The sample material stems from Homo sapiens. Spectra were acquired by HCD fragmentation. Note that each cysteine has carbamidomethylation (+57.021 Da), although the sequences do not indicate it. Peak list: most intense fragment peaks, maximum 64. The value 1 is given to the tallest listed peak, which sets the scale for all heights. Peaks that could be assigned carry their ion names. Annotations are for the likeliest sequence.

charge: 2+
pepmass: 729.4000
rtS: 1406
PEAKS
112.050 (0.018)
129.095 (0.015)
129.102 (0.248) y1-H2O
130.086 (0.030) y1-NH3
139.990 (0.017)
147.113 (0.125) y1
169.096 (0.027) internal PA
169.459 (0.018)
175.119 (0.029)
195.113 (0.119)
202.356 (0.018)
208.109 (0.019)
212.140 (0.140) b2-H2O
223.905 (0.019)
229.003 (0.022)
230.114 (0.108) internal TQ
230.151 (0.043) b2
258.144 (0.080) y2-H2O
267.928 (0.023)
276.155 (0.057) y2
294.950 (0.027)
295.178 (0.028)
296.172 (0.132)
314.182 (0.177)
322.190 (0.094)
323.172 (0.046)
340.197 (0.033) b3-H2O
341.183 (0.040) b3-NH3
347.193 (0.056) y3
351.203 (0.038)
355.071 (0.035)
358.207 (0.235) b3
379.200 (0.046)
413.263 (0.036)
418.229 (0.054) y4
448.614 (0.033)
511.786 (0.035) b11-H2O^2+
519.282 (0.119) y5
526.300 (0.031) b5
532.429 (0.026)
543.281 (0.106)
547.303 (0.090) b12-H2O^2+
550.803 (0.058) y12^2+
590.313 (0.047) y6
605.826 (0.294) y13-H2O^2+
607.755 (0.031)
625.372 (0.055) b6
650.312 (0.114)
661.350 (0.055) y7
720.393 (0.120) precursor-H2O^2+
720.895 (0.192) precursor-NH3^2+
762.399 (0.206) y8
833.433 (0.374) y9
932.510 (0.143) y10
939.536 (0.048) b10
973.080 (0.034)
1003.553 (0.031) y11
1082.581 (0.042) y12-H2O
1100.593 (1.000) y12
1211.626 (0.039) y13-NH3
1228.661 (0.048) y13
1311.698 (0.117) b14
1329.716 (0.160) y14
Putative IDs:
1. KTQPAVATAATAAEK (confidence 99%)
PTMs: none; Molecular formula: C62H108N18O22; Calculated mass: 1456.7886 Da; Precursor error: -2.1 ppm; Matched intensity: 78%; Backbone bonds with an ion: 14 of 14; Protein: Methyl-CpG-binding protein 2 (MECP2, P51608); Species: Homo sapiens; Stretches of unproven order: none